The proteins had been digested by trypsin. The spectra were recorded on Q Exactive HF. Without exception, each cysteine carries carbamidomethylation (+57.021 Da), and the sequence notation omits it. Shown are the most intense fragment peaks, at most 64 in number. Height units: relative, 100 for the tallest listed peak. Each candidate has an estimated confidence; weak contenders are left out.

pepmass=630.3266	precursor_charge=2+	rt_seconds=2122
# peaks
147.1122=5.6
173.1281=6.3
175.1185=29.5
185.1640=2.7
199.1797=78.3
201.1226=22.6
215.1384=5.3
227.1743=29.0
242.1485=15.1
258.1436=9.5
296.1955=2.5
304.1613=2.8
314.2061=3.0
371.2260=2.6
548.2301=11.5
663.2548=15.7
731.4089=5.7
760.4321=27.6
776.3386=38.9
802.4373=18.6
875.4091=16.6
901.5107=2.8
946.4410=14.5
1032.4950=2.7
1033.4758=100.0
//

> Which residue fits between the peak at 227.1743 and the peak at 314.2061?
The separation is 87.0318, consistent with serine (S) at residue mass 87.0320.

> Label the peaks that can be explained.
175.1185 y1 +R, 304.1613 y2 +Q(+0.98), 548.2301 y4 +DE, 663.2548 y5 +N(+0.98), 776.3386 y6 +L, 875.4091 y7 +V, 946.4410 y8 +A, 1033.4758 y9 +S, 227.1743 b2 +II, 314.2061 b3 +S, 296.1955 b3-18, 199.1797 a2, 173.1281 int(IS-28), 201.1226 int(IS), 258.1436 int(SAV), 371.2260 int(ISAV)

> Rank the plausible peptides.
IISAVLN(+0.98)DEQ(+0.98)R [high]

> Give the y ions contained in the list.
y1, y2, y4, y5, y6, y7, y8 and y9.

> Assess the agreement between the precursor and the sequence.
The theoretical m/z is 630.3275, which gives an error of -1.5 ppm.

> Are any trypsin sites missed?
Zero missed sites.

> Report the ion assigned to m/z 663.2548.
The ion y5 gives the peak at m/z 663.2548; it corresponds to the last 5 residues (NDEQR), charge 1+.